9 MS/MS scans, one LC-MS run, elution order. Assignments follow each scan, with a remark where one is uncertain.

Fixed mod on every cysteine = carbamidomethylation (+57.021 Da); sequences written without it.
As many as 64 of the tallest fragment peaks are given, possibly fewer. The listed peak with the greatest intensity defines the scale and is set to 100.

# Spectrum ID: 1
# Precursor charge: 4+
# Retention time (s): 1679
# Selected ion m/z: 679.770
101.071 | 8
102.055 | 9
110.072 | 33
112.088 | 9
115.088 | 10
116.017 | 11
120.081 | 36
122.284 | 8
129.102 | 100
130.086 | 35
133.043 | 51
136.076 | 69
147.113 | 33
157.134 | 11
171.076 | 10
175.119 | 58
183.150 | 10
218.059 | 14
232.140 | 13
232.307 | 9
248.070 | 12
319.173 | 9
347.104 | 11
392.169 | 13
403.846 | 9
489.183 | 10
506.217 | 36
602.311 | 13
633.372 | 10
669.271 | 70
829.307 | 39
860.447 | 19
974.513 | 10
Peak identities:
669.271 y5
136.076 immonium Y
175.119 y1
133.043 a1
829.307 y6
506.217 y4
110.072 immonium H
218.059 b2
392.169 y3
232.140 y2
347.104 b3
489.183 y4-NH3
112.088 immonium R-NH3
102.055 immonium E
101.071 immonium Q
Candidate sequences:
#1 CGESGHLAKDCDLQEDACYNCGR at M+1 (weak, 55%)
#2 CGESGHLAKDCDLQ(deam)EDACYNCGR (very weak, 35%)
A deamidated peptide is hard to tell from a heavier isotope of the unmodified one.

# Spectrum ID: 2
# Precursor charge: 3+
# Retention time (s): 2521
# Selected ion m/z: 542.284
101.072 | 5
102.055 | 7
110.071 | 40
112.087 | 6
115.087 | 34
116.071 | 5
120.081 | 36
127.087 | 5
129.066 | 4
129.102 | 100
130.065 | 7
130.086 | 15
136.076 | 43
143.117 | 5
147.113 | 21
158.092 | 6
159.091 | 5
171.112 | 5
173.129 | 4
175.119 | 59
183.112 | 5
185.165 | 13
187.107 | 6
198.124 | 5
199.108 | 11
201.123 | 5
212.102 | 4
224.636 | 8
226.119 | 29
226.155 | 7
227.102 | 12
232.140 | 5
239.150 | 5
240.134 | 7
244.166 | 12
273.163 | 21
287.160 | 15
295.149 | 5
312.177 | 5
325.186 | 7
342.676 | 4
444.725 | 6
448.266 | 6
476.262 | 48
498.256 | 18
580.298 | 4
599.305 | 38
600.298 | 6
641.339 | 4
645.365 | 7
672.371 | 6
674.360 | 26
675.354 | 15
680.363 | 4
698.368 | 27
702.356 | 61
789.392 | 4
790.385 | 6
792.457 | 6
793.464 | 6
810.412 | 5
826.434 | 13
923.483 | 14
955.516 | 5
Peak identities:
702.356 b6
175.119 y1
476.262 b4
136.076 immonium Y
110.071 immonium H
599.305 y4
120.081 b2-NH3(2+)
226.119 PQ internal
698.368 y5
674.360 a6
498.256 y3
287.160 b5(2+)
923.483 y7
826.434 y6
227.102 PE internal
199.108 PE-CO internal
102.055 immonium E
325.186 PQV internal
448.266 a4
158.092 y1-NH3
112.087 immonium R-NH3
198.124 PQ-CO internal
159.091 immonium W
201.123 VT internal
239.150 b2-NH3
101.072 immonium Q
312.177 y2
295.149 y2-NH3
183.112 VT-H2O internal
680.363 y5-H2O
173.129 VT-CO internal
342.676 b6-H2O(2+)
Candidate sequences:
#1 VRGYPEPQVTWHR (very strong, 99%)

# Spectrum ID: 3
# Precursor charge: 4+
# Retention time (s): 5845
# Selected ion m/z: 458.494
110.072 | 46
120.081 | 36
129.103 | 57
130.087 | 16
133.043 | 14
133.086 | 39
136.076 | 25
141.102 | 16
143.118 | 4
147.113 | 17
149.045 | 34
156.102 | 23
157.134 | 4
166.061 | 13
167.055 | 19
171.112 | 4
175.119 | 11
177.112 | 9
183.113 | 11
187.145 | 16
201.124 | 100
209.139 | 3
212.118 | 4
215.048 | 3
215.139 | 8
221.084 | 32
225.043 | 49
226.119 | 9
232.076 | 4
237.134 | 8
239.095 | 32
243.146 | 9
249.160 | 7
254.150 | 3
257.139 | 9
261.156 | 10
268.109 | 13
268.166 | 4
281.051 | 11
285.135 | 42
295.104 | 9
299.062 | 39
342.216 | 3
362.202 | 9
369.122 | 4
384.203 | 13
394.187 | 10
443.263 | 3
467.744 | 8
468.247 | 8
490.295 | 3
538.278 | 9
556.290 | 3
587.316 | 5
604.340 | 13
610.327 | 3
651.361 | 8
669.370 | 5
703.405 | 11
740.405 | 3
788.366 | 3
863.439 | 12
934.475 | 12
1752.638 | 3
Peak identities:
201.124 a2
129.103 y1-H2O
110.072 immonium H
120.081 immonium F
147.113 y1
130.087 y1-NH3
133.043 immonium C(cam)
384.203 FHV internal
604.340 y5
934.475 y8
863.439 y7
703.405 y6
261.156 y2
362.202 y3
243.146 y2-H2O
468.247 y8(2+) 13C
467.744 y8(2+)
587.316 y5-NH3
490.295 y4
610.327 y11(2+)
342.216 VNK internal
443.263 VNKT internal
Candidate sequences:
#1 DIFHVATLACVNKTNK (very strong, 99%)

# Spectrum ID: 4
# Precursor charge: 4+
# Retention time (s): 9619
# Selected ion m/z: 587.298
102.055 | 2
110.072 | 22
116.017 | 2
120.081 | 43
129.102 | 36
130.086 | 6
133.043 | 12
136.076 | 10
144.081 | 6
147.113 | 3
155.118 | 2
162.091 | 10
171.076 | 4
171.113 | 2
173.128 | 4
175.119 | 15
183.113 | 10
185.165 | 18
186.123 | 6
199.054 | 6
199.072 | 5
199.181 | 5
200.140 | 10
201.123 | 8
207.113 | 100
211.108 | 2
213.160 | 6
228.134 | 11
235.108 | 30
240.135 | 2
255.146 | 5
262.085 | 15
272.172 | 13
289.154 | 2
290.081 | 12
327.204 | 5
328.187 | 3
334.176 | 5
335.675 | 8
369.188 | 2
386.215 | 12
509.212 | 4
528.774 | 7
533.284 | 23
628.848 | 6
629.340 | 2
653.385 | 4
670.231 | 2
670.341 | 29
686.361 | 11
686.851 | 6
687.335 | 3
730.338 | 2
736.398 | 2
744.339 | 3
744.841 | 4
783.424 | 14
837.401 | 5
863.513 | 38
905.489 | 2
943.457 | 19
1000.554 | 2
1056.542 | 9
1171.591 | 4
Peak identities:
207.113 a2
120.081 immonium F
235.108 b2
670.341 y5
533.284 y4
110.072 immonium H
943.457 y7
185.165 VL-CO internal
175.119 y1
783.424 y6
272.172 y2
386.215 y3
133.043 immonium C(cam)
228.134 LN internal
200.140 LN-CO internal
1056.542 y8
335.675 y5(2+)
528.774 y8(2+)
213.160 VL internal
186.123 GK internal
327.204 VLN internal
255.146 y2-NH3
334.176 b3
744.841 y12(2+) 13C
744.339 y12(2+)
171.113 LG internal
369.188 y3-NH3
Candidate sequences:
#1 SFVLNLGKDSNN(deam)LCLHFNPR (weak, 55%)
#2 SFVLNLGKDSN(deam)NLCLHFNPR (very weak, 35%)
Positional isomers that this scan does not fully resolve.

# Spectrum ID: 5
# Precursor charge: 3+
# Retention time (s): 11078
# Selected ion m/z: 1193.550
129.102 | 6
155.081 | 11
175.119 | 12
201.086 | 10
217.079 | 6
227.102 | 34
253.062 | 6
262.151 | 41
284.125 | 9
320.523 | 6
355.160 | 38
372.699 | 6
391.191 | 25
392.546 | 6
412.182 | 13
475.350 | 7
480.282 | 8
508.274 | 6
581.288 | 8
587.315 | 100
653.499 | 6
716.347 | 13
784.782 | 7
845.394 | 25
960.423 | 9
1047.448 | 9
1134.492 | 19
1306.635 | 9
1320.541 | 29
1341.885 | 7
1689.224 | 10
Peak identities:
587.315 y5
262.151 y2
355.160 PEQ internal
227.102 PE internal
1320.541 y12
391.191 y3
845.394 y7
1134.492 y10
716.347 y6
412.182 PADQ internal
175.119 y1
155.081 GP internal
201.086 EA internal
284.125 PAD internal
1047.448 y9
960.423 y8
480.282 a5
508.274 b5
217.079 SE internal
Candidate sequences:
#1 APEPLGPADQSELGPEQLEAEVGESSDEEPVESR at M+1 (strong, 90%)

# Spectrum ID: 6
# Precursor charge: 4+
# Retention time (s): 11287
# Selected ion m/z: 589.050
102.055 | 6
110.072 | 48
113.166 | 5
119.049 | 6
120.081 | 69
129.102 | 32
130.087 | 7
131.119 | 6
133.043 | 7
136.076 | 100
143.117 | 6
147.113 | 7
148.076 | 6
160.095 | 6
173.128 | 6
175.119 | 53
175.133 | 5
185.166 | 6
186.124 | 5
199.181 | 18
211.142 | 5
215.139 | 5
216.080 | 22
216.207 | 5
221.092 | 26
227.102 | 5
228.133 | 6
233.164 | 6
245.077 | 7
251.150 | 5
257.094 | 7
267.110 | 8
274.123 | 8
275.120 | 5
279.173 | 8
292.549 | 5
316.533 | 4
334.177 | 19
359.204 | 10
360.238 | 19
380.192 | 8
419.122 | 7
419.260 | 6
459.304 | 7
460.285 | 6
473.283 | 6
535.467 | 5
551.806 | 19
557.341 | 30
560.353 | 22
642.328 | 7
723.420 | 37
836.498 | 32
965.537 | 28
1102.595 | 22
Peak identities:
136.076 immonium Y
175.119 y1
110.072 immonium H
723.420 y6
836.498 y7
965.537 y8
1102.595 y9
560.353 y5
551.806 y9(2+)
360.238 y3
267.110 HE internal
380.192 IHE internal
274.123 IC internal
133.043 immonium C(cam)
459.304 y4
245.077 ED internal
102.055 immonium E
186.124 GK internal
251.150 IH internal
Candidate sequences:
#1 (carb)-YGIICMEDLIHEIYTVGKR (strong, 90%)

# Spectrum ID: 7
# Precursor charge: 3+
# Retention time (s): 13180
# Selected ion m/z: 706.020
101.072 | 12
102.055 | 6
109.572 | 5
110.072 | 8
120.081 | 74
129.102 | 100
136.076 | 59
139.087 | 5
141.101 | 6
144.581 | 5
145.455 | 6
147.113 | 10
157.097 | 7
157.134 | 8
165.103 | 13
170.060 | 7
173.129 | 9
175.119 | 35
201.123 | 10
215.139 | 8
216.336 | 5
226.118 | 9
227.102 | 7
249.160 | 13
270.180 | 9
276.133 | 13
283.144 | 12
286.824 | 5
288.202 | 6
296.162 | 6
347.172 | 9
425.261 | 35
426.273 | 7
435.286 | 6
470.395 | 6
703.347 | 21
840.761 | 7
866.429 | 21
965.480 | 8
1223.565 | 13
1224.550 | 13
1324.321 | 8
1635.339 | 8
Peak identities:
129.102 a2
120.081 immonium F
136.076 immonium Y
425.261 y3
175.119 y1
703.347 y5
1223.565 y9
270.180 b3
110.072 immonium H
965.480 y7
157.097 b2
102.055 immonium E
288.202 y2
139.087 b2-H2O
Candidate sequences:
#1 GVIYFQ(deam)AIEEVYYDHLR (moderate, 65%)
#2 GVIYFQAIEEVYYDHLR at M+1 (very weak, 30%)
A deamidated peptide is hard to tell from a heavier isotope of the unmodified one.

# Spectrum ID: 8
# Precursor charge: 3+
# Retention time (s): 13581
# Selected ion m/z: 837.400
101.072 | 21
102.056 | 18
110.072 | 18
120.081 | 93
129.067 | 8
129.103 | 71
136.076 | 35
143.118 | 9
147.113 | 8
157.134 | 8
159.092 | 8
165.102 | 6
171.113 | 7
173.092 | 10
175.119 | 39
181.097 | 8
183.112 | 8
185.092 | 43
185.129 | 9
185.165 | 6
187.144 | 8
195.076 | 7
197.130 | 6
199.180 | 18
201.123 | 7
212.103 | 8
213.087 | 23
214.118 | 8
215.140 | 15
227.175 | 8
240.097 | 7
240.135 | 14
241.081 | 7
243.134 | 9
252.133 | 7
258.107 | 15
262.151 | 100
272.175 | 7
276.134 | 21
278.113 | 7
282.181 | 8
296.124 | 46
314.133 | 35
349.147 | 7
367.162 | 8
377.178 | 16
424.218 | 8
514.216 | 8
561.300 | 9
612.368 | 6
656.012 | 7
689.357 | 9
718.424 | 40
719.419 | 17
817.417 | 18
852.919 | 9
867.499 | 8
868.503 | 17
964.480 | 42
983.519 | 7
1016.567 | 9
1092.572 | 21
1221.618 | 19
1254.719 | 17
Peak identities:
262.151 y2
120.081 immonium F
296.124 b3-H2O
185.092 a2
964.480 y8
175.119 y1
314.133 b3
213.087 b2
101.072 immonium Q
276.134 QF internal
1092.572 y9
1221.618 y10
817.417 y7
102.056 immonium E
377.178 y3
258.107 EQ internal
215.140 EL-CO internal
173.092 TA internal
561.300 y5
243.134 EL internal
689.357 y6
185.129 AI internal
367.162 b4-H2O
157.134 AI-CO internal
514.216 b5
195.076 b2-H2O
240.097 EQ-H2O internal
Candidate sequences:
#1 DPTAEQFQEELEKFQQAIDSR at M+1 (strong, 90%)

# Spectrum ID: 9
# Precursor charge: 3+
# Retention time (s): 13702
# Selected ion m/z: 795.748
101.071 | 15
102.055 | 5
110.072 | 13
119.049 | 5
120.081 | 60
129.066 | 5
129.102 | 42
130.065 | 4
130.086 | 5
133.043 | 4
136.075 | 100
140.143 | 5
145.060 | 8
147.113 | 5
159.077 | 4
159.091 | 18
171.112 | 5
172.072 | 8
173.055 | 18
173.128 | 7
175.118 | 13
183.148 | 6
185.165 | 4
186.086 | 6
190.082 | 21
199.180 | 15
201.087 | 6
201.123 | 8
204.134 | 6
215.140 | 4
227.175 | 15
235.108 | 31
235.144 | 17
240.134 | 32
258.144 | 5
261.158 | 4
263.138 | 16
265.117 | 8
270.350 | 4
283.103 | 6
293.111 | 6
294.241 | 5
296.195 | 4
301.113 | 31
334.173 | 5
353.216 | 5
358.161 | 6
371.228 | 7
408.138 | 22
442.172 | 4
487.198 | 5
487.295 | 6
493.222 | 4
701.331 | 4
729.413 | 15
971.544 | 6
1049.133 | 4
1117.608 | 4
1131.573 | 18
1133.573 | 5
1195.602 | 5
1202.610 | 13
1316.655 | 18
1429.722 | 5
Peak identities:
129.102 y1-H2O
240.134 VGT-H2O internal
301.113 b3
1316.655 y11
159.091 immonium W
173.055 b2
1131.573 y9
235.144 y4-H2O(2+)
729.413 y6
101.071 immonium Q
1202.610 y10
145.060 a2
371.228 GTVL internal
971.544 y8
487.295 y4
283.103 b3-H2O
487.198 b4
102.055 immonium E
258.144 VGT internal
1429.722 y12
147.113 y1
130.086 y1-NH3
133.043 immonium C(cam)
Candidate sequences:
#1 N(deam)GQWVGTVLLNACEIIERPSK (strong, 95%)
#2 NGQ(deam)WVGTVLLNACEIIERPSK (very weak, 5%)
Positional isomers that this scan does not fully resolve.

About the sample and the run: Taxon: Homo sapiens. Interleukin 1-beta stimulated fibroblasts fractionated into nuclear proteins; bottom-up digestion, data-dependent LC-MS/MS on a Q Exactive Orbitrap, MaxQuant label-free quantification. Sample details: material: fibroblast cells; treatment: interleukin 1-beta; extract: nuclear protein fraction; method: data-dependent LC-MS/MS, Q Exactive, label-free. The proteins had been digested by trypsin. Fragmentation method: HCD.